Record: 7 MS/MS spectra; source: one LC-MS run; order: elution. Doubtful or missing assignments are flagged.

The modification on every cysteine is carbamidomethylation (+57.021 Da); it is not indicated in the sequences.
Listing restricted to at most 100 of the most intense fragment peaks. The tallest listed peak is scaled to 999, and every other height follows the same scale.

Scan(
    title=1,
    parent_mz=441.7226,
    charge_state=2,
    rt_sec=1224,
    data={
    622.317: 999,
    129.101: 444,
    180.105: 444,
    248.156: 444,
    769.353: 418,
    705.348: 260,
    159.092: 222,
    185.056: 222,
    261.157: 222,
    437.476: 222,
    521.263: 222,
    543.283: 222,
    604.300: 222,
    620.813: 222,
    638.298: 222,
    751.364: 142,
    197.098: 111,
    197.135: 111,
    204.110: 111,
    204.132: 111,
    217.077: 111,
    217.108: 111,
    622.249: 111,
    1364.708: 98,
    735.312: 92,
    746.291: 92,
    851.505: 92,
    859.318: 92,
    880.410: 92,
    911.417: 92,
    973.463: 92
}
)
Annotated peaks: 248.156 (y2); 521.263 (y4); 622.317 (y5); 769.353 (y6); 129.101 (y1-H2O); 604.300 (y5-H2O); 159.092 (imm. W)
Match: LM[Oxidation]TSWTK (confidence 0.98)

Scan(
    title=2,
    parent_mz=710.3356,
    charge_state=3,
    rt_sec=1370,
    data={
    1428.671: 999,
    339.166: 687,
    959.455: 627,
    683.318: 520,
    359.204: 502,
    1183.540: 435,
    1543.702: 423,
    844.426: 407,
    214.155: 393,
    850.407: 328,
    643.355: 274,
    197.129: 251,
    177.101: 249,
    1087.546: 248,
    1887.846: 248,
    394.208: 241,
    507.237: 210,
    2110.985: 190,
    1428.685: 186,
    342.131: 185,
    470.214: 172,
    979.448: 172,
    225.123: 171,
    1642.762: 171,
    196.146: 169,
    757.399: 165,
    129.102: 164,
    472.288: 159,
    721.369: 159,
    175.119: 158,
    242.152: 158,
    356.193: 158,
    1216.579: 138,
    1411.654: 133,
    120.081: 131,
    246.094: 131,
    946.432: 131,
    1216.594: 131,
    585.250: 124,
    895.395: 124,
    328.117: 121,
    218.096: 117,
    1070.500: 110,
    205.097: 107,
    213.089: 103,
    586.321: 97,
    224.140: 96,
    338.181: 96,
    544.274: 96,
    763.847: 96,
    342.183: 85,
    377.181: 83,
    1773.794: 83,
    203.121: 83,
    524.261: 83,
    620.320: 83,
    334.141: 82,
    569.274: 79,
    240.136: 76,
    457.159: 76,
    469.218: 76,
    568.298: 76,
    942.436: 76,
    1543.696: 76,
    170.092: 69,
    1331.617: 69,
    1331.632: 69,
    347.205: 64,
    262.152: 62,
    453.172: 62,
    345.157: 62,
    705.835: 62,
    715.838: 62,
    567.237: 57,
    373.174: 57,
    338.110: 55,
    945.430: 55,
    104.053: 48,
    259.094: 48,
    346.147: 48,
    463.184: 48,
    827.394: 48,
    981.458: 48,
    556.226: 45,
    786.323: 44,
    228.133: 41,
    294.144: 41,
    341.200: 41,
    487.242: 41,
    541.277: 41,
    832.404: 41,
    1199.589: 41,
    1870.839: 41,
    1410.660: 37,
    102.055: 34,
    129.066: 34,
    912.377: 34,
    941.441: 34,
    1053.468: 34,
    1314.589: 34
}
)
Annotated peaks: 175.119 (y1); 262.152 (y2); 359.204 (y3); 472.288 (y4); 586.321 (y5); 643.355 (y6); 757.399 (y7); 844.426 (y8); 959.455 (y9); 1087.546 (y10); 544.274 (y10^2); 1216.594 (y11); 1331.617 (y12); 1428.671 (y13); 1642.762 (y15); 1773.794 (y16); 1887.846 (y17); 242.152 (b2); 356.193 (b3); 487.242 (b4); 1543.696 (b14); 342.183 (y3-NH3); 228.133 (y4-NH3^2); 827.394 (y8-NH3); 941.441 (y9-H2O); 942.436 (y9-NH3); 1199.589 (y11-NH3); 1314.589 (y12-NH3); 1410.660 (y13-H2O); 1411.654 (y13-NH3); 705.835 (y13-H2O^2); 763.847 (y14-NH3^2); 1870.839 (y17-NH3); 224.140 (b2-H2O); 225.123 (b2-NH3); 338.181 (b3-H2O); 339.166 (b3-NH3); 469.218 (b4-H2O); 470.214 (b4-NH3); 568.298 (b5-H2O); 569.274 (b5-NH3); 683.318 (b6-H2O); 895.395 (b8-H2O); 214.155 (a2); 213.089 (int. DP); 342.131 (int. PDE); 345.157 (int. NMV); 373.174 (int. DEK); 457.159 (int. DPDE); 585.250 (int. PDEKD); 102.055 (imm. E); 104.053 (imm. M)
Match: QLNMVDPDEKDSNGNLPSR (confidence 0.99)

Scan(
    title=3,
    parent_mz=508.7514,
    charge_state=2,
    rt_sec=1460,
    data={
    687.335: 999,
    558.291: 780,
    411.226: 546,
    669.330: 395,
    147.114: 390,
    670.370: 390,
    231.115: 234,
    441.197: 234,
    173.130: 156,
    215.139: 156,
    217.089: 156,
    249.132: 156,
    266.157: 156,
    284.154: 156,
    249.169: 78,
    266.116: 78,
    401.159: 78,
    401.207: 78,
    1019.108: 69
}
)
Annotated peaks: 147.114 (y1); 411.226 (y3); 558.291 (y4); 687.335 (y5); 669.330 (y5-H2O); 441.197 (b4-H2O)
Match: ESIEFYTK (confidence 0.85)

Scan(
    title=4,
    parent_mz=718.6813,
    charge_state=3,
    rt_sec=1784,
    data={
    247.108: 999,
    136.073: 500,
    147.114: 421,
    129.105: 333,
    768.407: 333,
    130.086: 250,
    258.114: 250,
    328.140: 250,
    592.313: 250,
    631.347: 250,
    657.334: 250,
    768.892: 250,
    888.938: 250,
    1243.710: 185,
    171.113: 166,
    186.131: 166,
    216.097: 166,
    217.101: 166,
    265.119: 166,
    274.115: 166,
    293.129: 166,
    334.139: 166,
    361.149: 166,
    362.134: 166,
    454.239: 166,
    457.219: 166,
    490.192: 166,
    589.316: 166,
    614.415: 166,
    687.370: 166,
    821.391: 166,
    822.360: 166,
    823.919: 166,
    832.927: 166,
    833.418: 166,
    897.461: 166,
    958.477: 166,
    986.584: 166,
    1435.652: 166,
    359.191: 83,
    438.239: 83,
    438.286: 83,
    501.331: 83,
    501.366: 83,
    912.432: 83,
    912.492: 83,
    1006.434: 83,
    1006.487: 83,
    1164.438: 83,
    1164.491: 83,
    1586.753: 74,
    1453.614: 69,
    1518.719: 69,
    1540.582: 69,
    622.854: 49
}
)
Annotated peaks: 147.114 (y1); 501.331 (y4); 614.415 (y5); 986.584 (y8); 1243.710 (y10); 768.407 (y12^2); 832.927 (y13^2); 362.134 (b3); 490.192 (b4); 1540.582 (b12); 130.086 (y1-NH3); 823.919 (y13-H2O^2); 247.108 (a2); 334.139 (a3); 136.073 (imm. Y)
Match: [Gln->pyro-Glu]-QYSQEYEEQDKELIQLK (confidence 0.70)

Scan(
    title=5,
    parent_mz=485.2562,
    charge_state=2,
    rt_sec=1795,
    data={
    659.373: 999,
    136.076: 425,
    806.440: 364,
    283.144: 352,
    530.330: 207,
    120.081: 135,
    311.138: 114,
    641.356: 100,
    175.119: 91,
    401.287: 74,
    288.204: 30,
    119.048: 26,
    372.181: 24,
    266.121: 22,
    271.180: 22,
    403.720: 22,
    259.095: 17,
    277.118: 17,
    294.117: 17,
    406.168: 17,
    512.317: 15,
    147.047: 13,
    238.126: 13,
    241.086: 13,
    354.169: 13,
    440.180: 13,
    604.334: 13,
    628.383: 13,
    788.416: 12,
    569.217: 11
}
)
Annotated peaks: 175.119 (y1); 288.204 (y2); 401.287 (y3); 530.330 (y4); 659.373 (y5); 806.440 (y6); 403.720 (y6^2); 311.138 (b2); 440.180 (b3); 569.217 (b4); 271.180 (y2-NH3); 512.317 (y4-H2O); 641.356 (y5-H2O); 283.144 (a2); 259.095 (int. EE); 277.118 (int. FE); 120.081 (imm. F); 136.076 (imm. Y)
Match: YFEELLR (confidence 0.70); or YFEEILR (confidence 0.30)
Mass alone cannot separate the I and L versions.

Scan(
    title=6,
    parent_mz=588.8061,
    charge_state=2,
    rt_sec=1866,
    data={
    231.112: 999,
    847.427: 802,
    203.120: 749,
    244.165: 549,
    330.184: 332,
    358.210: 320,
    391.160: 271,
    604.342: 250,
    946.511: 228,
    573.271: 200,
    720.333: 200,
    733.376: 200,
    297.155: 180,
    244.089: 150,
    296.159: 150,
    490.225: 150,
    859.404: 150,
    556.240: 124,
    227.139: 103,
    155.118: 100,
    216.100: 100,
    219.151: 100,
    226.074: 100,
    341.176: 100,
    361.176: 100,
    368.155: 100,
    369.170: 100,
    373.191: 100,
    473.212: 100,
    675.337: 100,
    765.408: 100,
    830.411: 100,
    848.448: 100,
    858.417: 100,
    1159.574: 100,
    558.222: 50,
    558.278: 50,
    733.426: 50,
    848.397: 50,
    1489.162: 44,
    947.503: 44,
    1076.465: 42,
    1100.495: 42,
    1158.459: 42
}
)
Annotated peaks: no ion series assigned
Match: no confident match

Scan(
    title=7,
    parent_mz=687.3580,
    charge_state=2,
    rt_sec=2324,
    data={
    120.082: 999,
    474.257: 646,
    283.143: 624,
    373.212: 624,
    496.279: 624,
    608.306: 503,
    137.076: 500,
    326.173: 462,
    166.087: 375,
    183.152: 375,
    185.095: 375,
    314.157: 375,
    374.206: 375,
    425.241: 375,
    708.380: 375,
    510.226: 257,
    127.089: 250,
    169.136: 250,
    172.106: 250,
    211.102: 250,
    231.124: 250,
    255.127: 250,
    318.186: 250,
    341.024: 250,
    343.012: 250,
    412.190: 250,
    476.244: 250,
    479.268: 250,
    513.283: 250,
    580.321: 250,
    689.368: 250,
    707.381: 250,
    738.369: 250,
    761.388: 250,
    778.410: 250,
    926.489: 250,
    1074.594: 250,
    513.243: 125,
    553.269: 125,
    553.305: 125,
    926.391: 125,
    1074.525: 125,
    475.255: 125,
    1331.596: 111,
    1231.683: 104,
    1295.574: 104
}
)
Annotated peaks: no ion series assigned
Match: no confident match

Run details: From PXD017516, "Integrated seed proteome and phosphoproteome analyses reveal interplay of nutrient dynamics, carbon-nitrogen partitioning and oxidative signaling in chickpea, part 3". Sample species: Cicer arietinum. enzyme=trypsin. Instrument of acquisition: TripleTOF 6600.